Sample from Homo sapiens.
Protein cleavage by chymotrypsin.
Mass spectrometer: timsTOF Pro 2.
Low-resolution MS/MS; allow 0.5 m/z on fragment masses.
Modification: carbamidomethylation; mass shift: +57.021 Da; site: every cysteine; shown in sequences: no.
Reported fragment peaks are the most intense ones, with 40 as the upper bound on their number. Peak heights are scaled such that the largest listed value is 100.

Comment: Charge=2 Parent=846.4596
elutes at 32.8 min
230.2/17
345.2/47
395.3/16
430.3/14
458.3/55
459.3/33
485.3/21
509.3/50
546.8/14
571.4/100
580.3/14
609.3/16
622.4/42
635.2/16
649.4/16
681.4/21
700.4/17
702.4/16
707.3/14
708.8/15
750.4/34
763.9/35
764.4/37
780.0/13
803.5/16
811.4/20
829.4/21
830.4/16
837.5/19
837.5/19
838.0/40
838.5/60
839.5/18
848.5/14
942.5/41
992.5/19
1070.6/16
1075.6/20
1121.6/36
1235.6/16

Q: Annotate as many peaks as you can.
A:
b3: 345.2
y3: 395.3
a4: 430.3
b4: 458.3
y4: 509.3
b5: 571.4
y5: 622.4
b11++: 649.4
b6: 700.4
y6: 750.4
b13++: 763.9
b7-H2O: 811.4
b7: 829.4
parent-H2O++: 838.0
b8: 942.5
y8: 992.5
b9: 1070.6
y9: 1121.6

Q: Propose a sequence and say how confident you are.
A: SKEILEELQLNTKF [99%]

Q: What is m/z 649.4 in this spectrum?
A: m/z 649.4 is labelled b11++, which refers to the first 11 residues (SKEILEELQLN), charge 2+.

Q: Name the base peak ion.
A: The ion observed at m/z 571.4 is b5. It represents the first 5 residues (SKEIL), charge 1+.